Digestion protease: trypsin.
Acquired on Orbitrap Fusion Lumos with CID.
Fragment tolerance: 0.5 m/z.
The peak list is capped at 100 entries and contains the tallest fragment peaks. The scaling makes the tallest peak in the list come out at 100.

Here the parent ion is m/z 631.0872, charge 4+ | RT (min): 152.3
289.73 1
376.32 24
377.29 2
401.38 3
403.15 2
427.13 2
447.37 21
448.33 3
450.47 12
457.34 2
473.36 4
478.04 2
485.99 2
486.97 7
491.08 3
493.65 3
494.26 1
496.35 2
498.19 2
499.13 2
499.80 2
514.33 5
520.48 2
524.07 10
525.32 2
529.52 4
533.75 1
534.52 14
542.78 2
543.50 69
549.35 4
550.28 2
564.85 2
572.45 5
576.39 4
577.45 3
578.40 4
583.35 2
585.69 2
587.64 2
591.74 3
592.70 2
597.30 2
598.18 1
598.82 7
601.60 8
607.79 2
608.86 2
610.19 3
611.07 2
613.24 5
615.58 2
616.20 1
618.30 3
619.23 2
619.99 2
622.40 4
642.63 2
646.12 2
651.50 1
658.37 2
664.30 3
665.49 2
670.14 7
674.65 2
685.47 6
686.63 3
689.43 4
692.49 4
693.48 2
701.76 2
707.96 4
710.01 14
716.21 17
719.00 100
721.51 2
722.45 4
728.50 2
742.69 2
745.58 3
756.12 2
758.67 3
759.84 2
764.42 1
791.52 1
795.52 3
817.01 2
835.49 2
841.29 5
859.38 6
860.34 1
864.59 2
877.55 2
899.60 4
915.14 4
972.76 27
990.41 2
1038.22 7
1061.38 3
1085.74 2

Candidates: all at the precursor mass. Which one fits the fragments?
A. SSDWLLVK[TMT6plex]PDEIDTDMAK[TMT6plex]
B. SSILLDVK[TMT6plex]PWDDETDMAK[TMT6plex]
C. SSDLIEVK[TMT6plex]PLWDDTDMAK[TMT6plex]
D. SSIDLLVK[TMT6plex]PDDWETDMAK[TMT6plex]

Select B (SSILLDVK[TMT6plex]PWDDETDMAK[TMT6plex]). The matched b and y ions number 12 for A, 23 for B, 10 for C and 19 for D.

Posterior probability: 99%
Interpreted peaks: 376.32 [y1]; 447.37 [y2]; 578.40 [y3]; 719.00 [y10^2]; 401.38 [b4]; 514.33 [b5]; 728.50 [b7]; 543.50 [b8^2]; 972.76 [b15^2]; 710.01 [y10-H2O^2]; 496.35 [b5-H2O]; 534.52 [b8-H2O^2]; 377.29 [y1 iso1]; 448.33 [y2 iso1]